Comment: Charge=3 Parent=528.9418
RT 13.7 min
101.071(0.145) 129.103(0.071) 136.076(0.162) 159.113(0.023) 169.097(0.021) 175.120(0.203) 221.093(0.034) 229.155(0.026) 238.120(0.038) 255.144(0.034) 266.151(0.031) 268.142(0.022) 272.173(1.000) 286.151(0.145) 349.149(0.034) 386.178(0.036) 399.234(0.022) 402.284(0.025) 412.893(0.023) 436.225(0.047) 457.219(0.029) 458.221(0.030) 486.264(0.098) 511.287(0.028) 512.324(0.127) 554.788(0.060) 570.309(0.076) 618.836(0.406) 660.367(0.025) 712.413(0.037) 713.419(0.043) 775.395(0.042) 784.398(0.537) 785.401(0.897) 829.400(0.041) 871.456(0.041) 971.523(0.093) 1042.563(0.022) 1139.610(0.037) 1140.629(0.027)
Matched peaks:
mz,ion
101.071,imm. Q
129.103,y(1)-H2O
136.076,imm. Y
221.093,b(2)
266.151,internal PPA
349.149,b(3)
402.284,y(3)
412.893,y(11)(3+)
486.264,y(8)(2+)
570.309,y(10)(2+)
618.836,y(11)(2+)
660.367,y(5)
775.395,y(6)
971.523,y(8)
1042.563,y(9)
1139.610,y(10)
First choice: YGQPPAPVDEEVRK
How sure: 99%
Next best: none
Modified residues: none; Elemental formula: C70H109N19O23; Calculated monoisotopic mass: 1583.7944 Da

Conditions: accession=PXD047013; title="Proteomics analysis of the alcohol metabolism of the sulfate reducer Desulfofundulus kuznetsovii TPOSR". Organism: Desulfofundulus sp. TPOSR. Recorded for this sample: strain: TPOSR (DSM 110707); genome: GCF_011393055.1; material: cells; time: mid-exponential phase. Proteins were subjected to digestion with trypsin. Precursors were fragmented using HCD; instrument: Orbitrap Exploris 480.